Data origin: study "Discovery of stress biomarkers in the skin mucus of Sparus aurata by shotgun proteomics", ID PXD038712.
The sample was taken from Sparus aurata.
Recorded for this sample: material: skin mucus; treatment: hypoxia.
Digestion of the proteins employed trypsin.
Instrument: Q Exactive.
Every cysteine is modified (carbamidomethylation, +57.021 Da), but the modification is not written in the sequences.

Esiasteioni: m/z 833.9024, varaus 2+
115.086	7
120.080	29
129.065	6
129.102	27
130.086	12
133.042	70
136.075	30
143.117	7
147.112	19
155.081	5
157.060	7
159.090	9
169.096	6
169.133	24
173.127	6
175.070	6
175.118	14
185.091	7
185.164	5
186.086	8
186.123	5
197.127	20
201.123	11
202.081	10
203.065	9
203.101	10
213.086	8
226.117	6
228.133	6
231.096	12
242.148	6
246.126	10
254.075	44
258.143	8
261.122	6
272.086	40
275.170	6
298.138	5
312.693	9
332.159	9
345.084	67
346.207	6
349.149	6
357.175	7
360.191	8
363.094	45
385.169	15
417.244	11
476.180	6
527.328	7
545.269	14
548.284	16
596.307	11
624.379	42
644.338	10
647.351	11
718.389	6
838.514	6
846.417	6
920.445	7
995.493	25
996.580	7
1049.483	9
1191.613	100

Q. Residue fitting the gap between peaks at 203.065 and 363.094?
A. The step is 160.029; cysteine (C) with carbamidomethylation has residue mass 160.031 and matches it.

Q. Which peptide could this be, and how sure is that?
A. DSCLPVYNAVMAAGAK
Assignment confidence: 99%
Also possible: n/a

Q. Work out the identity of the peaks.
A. 147.112 y(1); 275.170 y(3); 346.207 y(4); 417.244 y(5); 548.284 y(6); 647.351 y(7); 718.389 y(8); 995.493 y(10); 1191.613 y(12); 596.307 y(12)++; 203.065 b(2); 363.094 b(3); 476.180 b(4); 129.102 y(1)-H2O; 130.086 y(1)-NH3; 201.123 y(2)-NH3; 258.143 y(3)-NH3; 644.338 y(13)-NH3++; 345.084 b(3)-H2O; 175.070 a(2); 129.065 internal-AG; 169.133 internal-PV-CO; 186.086 internal-NA; 197.127 internal-PV; 349.149 internal-YNA; 360.191 internal-PVY; 545.269 internal-PVYNA; 133.042 imm C(cam); 136.075 imm Y